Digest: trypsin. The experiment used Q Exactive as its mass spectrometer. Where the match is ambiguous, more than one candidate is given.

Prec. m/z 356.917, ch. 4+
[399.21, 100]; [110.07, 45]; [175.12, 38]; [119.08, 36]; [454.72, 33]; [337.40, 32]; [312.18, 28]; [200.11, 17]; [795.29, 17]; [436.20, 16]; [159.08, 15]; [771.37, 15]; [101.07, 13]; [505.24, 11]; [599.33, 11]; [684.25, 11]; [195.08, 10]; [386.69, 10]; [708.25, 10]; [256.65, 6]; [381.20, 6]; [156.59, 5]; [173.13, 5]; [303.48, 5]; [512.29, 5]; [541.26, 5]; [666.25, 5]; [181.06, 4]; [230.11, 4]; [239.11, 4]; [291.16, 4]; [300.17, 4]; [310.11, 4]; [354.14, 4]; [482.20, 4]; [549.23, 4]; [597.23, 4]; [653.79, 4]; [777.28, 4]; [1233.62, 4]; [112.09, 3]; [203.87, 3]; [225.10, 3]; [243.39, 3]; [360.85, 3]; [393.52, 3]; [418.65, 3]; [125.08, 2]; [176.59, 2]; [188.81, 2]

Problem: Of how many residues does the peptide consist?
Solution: 13 residues.

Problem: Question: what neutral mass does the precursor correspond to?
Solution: Multiplying (m/z − 1.00728) by 4 gives a neutral mass of 1423.639 Da.

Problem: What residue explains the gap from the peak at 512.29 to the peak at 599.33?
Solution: For a gap of 87.04, the match is serine (S), with residue mass 87.03.

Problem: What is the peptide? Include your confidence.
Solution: {"TQDATHGN(deam)SLSHR": "98%"}

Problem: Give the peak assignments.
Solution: y1 175.12; y2 312.18; y2++ 156.59; y3 399.21; y3++ 200.11; y4 512.29; y4++ 256.65; y5 599.33; y5++ 300.17; y7 771.37; y8++ 454.72; y8+++ 303.48; y9++ 505.24; y10+++ 360.85; b2 230.11; y3-H2O 381.20; y5-H2O++ 291.16; y12-NH3++ 653.79; int. SH 225.10; int. TH 239.11; int. HGN(deam) 310.11; imm Q 101.07; imm H 110.07; imm R-NH3 112.09